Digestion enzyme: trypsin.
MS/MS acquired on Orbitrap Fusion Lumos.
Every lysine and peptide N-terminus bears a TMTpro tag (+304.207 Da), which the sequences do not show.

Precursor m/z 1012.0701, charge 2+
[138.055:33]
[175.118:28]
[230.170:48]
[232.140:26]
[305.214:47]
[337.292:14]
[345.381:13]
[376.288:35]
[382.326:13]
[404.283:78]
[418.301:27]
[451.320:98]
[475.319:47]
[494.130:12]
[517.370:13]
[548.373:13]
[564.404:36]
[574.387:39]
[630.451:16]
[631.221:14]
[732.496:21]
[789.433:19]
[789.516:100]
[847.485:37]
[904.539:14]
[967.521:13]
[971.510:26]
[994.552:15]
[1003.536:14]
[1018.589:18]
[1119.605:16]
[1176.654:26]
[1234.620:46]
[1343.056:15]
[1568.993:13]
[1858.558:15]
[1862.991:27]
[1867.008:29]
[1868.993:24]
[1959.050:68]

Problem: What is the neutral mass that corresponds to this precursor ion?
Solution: 2022.126 Da, which is the difference m/z − 1.00728 multiplied by 2.

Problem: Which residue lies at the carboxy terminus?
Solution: K = lysine.

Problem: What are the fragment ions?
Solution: 305.214 (whole tag) | 376.288 (a1) | 404.283 (b1) | 451.320 (y1) | 475.319 (b2) | 564.404 (y2) | 574.387 (b3) | 732.496 (y4) | 789.516 (y5) | 847.485 (b6) | 904.539 (y6) | 1018.589 (y7) | 1119.605 (b9) | 1176.654 (y9) | 1234.620 (b10)

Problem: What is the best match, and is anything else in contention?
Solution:
1. VAVTGDGTNDGPALK, confident, 99%

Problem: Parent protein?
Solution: Plasma membrane calcium-transporting ATPase 2 (Atp2b2, Q9R0K7), residues 770 to 784 (not unique: other genes encoding it, 3).

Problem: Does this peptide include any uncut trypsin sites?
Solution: Zero.

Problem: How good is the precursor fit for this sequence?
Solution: That is an error of +0.7 ppm, since the calculated m/z is 1012.0694.

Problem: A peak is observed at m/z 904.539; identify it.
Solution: The identity of the m/z 904.539 peak is y6: the last 6 residues (DGPALK), charge 1+.